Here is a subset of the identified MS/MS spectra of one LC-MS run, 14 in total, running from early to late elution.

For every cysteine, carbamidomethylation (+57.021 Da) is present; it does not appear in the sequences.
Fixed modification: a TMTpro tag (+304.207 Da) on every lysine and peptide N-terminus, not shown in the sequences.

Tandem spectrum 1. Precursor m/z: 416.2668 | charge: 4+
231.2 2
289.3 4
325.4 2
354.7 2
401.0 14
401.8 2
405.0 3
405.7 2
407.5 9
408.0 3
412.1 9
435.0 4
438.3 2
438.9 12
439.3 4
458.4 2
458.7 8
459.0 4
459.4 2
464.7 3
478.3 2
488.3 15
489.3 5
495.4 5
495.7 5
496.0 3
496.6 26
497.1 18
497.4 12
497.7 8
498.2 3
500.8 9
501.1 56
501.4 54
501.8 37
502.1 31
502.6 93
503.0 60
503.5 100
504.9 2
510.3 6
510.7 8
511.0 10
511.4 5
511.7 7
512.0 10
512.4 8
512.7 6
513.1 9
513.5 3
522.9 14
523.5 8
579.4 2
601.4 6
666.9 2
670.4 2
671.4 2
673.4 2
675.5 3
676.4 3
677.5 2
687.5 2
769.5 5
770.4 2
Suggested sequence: RKPALGAANR (prob. 90%)
PTMs: only the fixed ones | Elemental formula: C60[13C]14H130N20[15N]4O18 | Calculated mass: 1661.0346 Da | Precursor error: +2.1 ppm | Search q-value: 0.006 | Observed mass: 1661.038 Da
What each peak is: 289.3 y2 | 412.1 precursor-H2O++++ | 488.3 y5 | 489.3 y5 isotope | 769.5 y8 | 770.4 y8 isotope

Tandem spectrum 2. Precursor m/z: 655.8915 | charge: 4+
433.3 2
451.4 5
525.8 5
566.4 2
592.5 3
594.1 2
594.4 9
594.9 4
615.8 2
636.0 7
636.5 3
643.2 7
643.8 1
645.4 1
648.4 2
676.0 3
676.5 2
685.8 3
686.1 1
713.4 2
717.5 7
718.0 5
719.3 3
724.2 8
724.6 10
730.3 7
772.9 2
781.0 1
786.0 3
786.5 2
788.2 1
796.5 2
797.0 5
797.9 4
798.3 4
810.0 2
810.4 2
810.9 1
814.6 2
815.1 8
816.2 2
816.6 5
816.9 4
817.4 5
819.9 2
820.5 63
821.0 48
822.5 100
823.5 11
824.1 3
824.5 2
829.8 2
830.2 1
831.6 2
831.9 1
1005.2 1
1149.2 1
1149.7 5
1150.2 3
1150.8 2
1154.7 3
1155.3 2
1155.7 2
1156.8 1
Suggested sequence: QKGQHYSGQKDK (prob. 90%)
PTMs: only the fixed ones | Elemental formula: C91[13C]28H194N24[15N]8O32 | Calculated mass: 2619.5239 Da | Precursor error: +4.9 ppm | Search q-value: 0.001 | Observed mass: 2619.537 Da
What each peak is: 451.4 y1 | 594.4 b5++ | 636.0 y6++ | 676.0 b6++ | 717.5 y7++ | 724.2 b11+++ or y11-H2O+++ | 786.0 y8++

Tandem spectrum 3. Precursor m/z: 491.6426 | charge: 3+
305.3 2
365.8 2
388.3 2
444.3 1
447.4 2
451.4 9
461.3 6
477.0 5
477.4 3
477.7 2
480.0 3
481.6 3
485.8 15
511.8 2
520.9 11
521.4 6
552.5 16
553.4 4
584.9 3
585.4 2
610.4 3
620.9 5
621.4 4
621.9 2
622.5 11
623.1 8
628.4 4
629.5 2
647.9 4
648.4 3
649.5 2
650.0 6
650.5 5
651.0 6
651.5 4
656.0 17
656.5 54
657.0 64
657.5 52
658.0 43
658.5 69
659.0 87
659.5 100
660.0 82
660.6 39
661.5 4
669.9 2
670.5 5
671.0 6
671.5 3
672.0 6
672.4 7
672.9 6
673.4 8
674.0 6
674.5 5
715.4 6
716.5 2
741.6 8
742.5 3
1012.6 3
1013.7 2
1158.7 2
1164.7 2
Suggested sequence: RPSLYTK (prob. 90%)
PTMs: only the fixed ones | Elemental formula: C55[13C]14H115N13[15N]4O17 | Calculated mass: 1471.9008 Da | Precursor error: +3.5 ppm | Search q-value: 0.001 | Observed mass: 1471.906 Da
What each peak is: 451.4 y1 | 485.8 precursor-H2O+++ | 511.8 b6++ | 552.5 y2 | 553.4 y2 isotope | 715.4 y3 | 716.5 y3 isotope | 1012.6 y6 | 1013.7 y6 isotope

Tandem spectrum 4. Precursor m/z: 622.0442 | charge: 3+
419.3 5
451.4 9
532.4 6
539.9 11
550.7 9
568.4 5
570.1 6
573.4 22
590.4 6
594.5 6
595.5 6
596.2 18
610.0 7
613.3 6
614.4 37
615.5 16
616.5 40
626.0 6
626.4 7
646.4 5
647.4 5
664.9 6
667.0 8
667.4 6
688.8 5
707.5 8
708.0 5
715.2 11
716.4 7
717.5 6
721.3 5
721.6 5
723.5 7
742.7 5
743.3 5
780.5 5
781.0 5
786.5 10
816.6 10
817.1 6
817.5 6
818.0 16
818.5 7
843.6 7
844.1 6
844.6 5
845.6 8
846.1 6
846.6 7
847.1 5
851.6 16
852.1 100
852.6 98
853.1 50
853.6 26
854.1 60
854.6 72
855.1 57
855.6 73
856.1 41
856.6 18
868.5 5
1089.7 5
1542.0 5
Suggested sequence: NLNKGDYK (prob. 90%)
PTMs: only the fixed ones | Elemental formula: C65[13C]21H141N15[15N]6O23 | Calculated mass: 1863.1036 Da | Precursor error: +3.9 ppm | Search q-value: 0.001 | Observed mass: 1863.111 Da
What each peak is: 419.3 b1 | 451.4 y1 | 532.4 b2 | 539.9 b4++ | 568.4 b5++ | 610.0 y5++ | 614.4 y2 | 615.5 y2 isotope | 616.5 precursor-H2O+++ | 626.0 b6++ | 646.4 b3 | 667.0 y6++ | 707.5 b7++ | 723.5 y7++ | 786.5 y4

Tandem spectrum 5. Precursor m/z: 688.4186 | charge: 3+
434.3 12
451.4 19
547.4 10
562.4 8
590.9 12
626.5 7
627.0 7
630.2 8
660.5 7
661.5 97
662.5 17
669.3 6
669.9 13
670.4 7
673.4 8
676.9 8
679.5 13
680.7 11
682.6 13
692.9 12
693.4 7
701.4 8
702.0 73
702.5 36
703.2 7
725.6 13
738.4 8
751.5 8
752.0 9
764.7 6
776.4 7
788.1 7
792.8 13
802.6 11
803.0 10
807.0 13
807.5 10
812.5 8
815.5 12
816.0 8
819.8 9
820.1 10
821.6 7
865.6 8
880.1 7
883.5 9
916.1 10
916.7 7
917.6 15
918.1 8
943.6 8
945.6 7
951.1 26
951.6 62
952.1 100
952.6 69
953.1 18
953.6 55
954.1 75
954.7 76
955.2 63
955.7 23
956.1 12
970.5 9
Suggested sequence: EQYSASKPLK (prob. 99%)
PTMs: only the fixed ones | Elemental formula: C75[13C]21H158N16[15N]6O26 | Calculated mass: 2062.2244 Da | Precursor error: +4.6 ppm | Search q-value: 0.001 | Observed mass: 2062.234 Da
What each peak is: 434.3 b1 | 451.4 y1 | 547.4 y2-NH3 or y4++ | 562.4 b2 | 590.9 y5++ | 626.5 y6++ | 661.5 y3 | 662.5 y3 isotope | 669.9 y7++ | 682.6 precursor-H2O+++ | 702.0 b7++ | 725.6 b3 | 751.5 y8++ | 812.5 b4 | 815.5 y9++ | 883.5 b5 | 970.5 b6

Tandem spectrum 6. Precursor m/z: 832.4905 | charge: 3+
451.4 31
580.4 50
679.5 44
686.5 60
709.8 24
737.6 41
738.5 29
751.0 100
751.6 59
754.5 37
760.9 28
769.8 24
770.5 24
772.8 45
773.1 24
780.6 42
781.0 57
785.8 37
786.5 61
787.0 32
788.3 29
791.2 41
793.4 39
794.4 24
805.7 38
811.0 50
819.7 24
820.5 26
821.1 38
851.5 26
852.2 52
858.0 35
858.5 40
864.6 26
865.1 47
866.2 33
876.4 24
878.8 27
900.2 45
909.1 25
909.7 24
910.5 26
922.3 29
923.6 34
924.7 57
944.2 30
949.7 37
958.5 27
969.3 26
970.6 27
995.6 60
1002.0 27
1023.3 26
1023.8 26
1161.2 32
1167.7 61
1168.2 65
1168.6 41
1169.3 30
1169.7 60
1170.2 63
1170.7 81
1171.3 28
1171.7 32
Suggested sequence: KPMVLGHEASGTVEK (prob. 99%)
PTMs: only the fixed ones | Elemental formula: C92[13C]21H190N22[15N]6O31S | Calculated mass: 2494.4399 Da | Precursor error: +3.9 ppm | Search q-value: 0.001 | Species: Macaca mulatta | Observed mass: 2494.450 Da
What each peak is: 451.4 y1 | 580.4 y2 | 679.5 y3 | 686.5 b7++ | 737.6 b1 | 751.0 b8++ | 780.6 y4 | 786.5 b9++ | 819.7 y5-H2O | 820.5 y5-NH3 | 858.5 b11++ | 909.1 b12++ | 924.7 y6 | 958.5 b13++ | 995.6 y7 | 1023.3 b14++

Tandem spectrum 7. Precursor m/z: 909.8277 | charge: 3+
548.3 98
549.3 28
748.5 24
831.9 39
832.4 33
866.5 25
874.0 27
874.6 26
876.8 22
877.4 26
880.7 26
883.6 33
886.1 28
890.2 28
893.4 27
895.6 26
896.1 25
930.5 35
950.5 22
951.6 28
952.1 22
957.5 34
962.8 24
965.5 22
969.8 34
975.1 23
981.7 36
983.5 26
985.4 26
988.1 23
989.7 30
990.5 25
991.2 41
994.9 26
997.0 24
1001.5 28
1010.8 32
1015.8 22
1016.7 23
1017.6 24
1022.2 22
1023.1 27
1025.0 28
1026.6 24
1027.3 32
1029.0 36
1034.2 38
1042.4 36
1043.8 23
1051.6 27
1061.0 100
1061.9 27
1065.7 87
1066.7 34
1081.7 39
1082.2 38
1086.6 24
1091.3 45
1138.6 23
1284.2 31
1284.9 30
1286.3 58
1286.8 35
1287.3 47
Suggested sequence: FVQGNTVEVSCHPGYSLPK (prob. 90%)
PTMs: only the fixed ones | Elemental formula: C110[13C]14H193N27[15N]4O35S | Calculated mass: 2726.4347 Da | Precursor error: +9.7 ppm | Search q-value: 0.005 | Observed mass: 2726.461 Da
What each peak is: 548.3 y2 | 549.3 y2 isotope | 748.5 y4 | 831.9 b12++ | 880.7 b13++ | 950.5 y6-H2O | 951.6 b6 | 1025.0 y16++ or b16-H2O++ | 1034.2 b16++ | 1065.7 y7 | 1066.7 y7 isotope | 1138.6 y18++

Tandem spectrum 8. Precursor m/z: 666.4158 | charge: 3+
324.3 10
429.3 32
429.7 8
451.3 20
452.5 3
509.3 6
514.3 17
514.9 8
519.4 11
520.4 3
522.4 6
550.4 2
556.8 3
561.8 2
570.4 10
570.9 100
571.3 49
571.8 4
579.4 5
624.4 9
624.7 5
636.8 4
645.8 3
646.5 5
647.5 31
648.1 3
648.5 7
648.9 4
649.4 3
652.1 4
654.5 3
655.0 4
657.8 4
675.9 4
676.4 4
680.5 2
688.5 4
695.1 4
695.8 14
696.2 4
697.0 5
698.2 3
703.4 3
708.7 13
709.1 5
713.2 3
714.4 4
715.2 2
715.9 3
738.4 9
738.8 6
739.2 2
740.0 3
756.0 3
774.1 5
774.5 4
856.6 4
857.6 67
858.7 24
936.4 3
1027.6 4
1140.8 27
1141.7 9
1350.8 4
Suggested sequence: TIPPEANIPIPVK (prob. 99%)
PTMs: only the fixed ones | Elemental formula: C81[13C]14H159N17[15N]4O24 | Calculated mass: 1996.2218 Da | Precursor error: +1.9 ppm | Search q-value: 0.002 | Observed mass: 1996.226 Da
What each peak is: 324.3 y3++ | 429.3 y5++ | 451.3 y1 | 452.5 y1 isotope | 514.3 b7++ | 519.4 b2 | 520.4 b2 isotope | 550.4 y2 | 570.9 b8++ | 647.5 y3 | 675.9 b10++ | 774.1 b12++ | 857.6 y5 | 858.7 y5 isotope | 1027.6 b7 | 1140.8 b8 | 1141.7 b8 isotope | 1350.8 b10

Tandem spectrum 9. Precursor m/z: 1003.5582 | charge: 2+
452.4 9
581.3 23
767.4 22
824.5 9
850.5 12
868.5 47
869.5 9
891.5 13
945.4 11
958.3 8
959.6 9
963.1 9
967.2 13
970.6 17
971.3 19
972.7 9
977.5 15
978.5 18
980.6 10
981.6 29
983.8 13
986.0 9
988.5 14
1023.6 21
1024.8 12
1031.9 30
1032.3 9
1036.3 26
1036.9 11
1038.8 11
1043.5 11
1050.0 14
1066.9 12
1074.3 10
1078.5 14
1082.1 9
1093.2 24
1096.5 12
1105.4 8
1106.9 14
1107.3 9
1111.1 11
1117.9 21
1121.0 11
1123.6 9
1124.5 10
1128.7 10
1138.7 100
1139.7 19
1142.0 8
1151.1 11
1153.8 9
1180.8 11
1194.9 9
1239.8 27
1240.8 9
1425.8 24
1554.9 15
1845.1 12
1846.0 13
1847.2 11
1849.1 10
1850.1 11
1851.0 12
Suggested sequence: FEWTPAPTVQGVITR (prob. 90%)
PTMs: only the fixed ones | Elemental formula: C87[13C]7H145N21[15N]2O25 | Calculated mass: 2005.0958 Da | Precursor error: +3.0 ppm | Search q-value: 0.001 | Species: Macaca mulatta | Observed mass: 2005.102 Da
What each peak is: 452.4 b1 | 581.3 b2 | 767.4 b3 | 850.5 b4-H2O | 868.5 b4 | 869.5 b4 isotope | 970.6 y9 | 1023.6 y10-H2O | 1024.8 y10-H2O isotope | 1138.7 y11 | 1139.7 y11 isotope | 1239.8 y12 | 1240.8 y12 isotope | 1425.8 y13 | 1554.9 y14

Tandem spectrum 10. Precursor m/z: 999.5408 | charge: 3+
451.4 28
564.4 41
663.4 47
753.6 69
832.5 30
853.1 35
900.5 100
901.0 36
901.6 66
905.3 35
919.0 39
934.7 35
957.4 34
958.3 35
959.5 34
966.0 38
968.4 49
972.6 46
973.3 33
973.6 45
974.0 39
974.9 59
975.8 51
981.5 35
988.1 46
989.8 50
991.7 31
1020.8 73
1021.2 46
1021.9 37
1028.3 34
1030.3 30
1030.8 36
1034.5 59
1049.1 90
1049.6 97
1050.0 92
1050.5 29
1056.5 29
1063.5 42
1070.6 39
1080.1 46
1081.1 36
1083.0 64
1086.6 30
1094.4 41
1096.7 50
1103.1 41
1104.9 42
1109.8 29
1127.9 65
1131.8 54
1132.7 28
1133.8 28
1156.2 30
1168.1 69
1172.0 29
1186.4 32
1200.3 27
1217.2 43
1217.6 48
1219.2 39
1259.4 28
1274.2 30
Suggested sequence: VLVHFPPGDSYGMQGSVEEVLK (prob. 90%)
PTMs: only the fixed ones | Elemental formula: C124[13C]14H216N28[15N]4O39S | Calculated mass: 2995.5974 Da | Precursor error: +1.0 ppm | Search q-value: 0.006 | Species: Macaca mulatta | Observed mass: 2995.601 Da
What each peak is: 451.4 y1 | 564.4 y2 | 663.4 y3 | 753.6 b4 | 853.1 b13++ | 900.5 b5 | 1020.8 y6 | 1049.1 y17++ | 1103.1 b18++ | 1133.8 b8-H2O | 1168.1 b19++ | 1217.2 b20++

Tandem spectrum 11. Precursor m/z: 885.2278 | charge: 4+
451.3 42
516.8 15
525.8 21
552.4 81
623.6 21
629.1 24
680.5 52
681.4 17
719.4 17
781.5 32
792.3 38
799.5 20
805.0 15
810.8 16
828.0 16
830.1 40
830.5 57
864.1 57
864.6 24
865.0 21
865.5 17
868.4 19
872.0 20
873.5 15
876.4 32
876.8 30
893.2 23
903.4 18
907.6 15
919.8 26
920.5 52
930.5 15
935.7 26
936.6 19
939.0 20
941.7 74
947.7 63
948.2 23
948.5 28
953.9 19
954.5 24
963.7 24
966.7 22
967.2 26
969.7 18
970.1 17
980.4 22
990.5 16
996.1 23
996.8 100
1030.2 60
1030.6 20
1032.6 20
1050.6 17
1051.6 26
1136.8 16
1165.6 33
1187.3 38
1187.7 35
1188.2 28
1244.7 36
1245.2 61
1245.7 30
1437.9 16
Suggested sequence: SPDEVLESIYGLM(+15.99)EGKDPATTGATK (prob. 99%)
PTMs: oxidation on M13 | Elemental formula: C136[13C]21H256N30[15N]6O52S | Calculated mass: 3536.8742 Da | Precursor error: +2.2 ppm | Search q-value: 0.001 | Species: Macaca mulatta | Observed mass: 3536.882 Da
What each peak is: 451.3 y1 | 525.8 y8++ | 552.4 y2 | 623.6 y3 | 680.5 y4 | 681.4 y4 isotope | 781.5 y5 | 799.5 y10++ | 828.0 y11++ | 1032.6 y8-H2O | 1050.6 y8 | 1165.6 y9 | 1187.3 b16++ | 1244.7 b17++ | 1437.9 b10

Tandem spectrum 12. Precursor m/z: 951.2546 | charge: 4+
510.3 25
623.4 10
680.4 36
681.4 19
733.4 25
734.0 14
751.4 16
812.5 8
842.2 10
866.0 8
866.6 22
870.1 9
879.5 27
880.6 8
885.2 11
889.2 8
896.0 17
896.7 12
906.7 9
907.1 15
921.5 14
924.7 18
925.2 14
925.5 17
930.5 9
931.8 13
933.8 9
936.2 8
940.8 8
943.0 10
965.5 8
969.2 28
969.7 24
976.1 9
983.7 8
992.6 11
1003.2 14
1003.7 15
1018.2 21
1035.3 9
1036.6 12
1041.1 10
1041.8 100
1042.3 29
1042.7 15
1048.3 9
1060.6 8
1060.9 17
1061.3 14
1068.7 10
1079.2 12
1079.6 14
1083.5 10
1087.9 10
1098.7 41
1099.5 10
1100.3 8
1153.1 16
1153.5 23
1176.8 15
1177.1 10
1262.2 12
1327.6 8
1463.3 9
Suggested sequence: VEGLLGCKPEVTIECTGAEASIQAGIYATR (prob. 90%)
PTMs: only the fixed ones | Elemental formula: C152[13C]14H275N39[15N]4O53S2 | Calculated mass: 3800.9938 Da | Precursor error: -1.2 ppm | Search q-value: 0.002 | Species: Macaca mulatta | Observed mass: 3800.989 Da
What each peak is: 510.3 y4 | 623.4 y5 | 680.4 y6 | 681.4 y6 isotope | 733.4 b8++ or y7-H2O | 751.4 y7 | 879.5 y8 | 880.6 y8 isotope | 896.0 b11++ | 992.6 y9 | 1003.2 b13++ | 1079.6 y10 | 1262.2 b18++

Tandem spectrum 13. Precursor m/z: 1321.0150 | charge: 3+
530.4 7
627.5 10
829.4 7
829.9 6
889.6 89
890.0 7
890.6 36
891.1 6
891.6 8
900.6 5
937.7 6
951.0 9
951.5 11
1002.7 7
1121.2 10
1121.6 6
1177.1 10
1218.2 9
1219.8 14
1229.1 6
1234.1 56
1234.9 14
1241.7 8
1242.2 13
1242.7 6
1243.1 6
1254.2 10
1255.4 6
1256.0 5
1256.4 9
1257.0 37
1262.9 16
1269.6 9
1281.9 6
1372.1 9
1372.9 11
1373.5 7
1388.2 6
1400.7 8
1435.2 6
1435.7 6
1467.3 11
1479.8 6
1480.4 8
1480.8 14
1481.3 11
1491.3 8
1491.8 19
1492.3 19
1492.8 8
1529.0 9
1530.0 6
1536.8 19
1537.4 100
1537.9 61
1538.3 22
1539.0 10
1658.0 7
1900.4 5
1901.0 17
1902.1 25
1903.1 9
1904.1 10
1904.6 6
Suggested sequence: NSPDTNKYEGWPELLEMEGCLPPKPF (prob. 90%)
PTMs: only the fixed ones | Elemental formula: C161[13C]21H277N35[15N]6O52S2 | Calculated mass: 3960.0259 Da | Precursor error: -0.7 ppm | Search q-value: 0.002 | Observed mass: 3960.023 Da
What each peak is: 829.4 b9++ | 889.6 y5 | 951.5 b11++ | 1002.7 y6 | 1177.1 b15++ | 1219.8 y8 | 1234.1 b24+++ | 1241.7 b16++ | 1372.1 b18++ | 1479.8 y10 | 1480.4 b20++ | 1529.0 b8 | 1530.0 b8 isotope | 1536.8 b21++ | 1658.0 b9 | 1901.0 b11

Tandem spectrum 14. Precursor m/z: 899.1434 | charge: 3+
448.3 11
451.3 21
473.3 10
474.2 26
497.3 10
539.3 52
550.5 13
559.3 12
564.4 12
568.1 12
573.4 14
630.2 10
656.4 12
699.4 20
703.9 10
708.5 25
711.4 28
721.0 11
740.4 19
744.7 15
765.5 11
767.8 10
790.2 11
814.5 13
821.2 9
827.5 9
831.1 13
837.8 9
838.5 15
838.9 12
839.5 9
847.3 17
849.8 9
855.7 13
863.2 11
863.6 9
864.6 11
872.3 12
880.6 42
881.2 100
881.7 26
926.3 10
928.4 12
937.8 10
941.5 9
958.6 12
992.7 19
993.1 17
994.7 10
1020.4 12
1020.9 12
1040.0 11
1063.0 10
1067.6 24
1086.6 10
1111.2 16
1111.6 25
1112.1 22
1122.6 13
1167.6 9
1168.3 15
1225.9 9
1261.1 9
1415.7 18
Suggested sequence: AQALLADVDTLLFDCDGVLWR (prob. 90%)
PTMs: only the fixed ones | Elemental formula: C115[13C]7H192N28[15N]2O36S | Calculated mass: 2694.4012 Da | Precursor error: +2.7 ppm | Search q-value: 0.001 | Species: Macaca mulatta | Observed mass: 2694.408 Da
What each peak is: 474.2 y3 | 573.4 y4 | 630.2 y5 | 708.5 b11++ | 838.5 b13++ | 872.3 b6 | 1020.4 y8 | 1086.6 b8 | 1111.6 b18++ | 1167.6 y9 | 1168.3 b19++ | 1261.1 b20++ | 1415.7 b11

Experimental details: Source organism: Macaca mulatta. Experimental condition: run type: fraction series; material: seminal fluid; mixed conditions: pre-THC, moderate THC, heavy THC and post-discontinuation samples plus pooled reference. Enzyme: trypsin. Run on Orbitrap Fusion. Fragment tolerance: 0.5 m/z.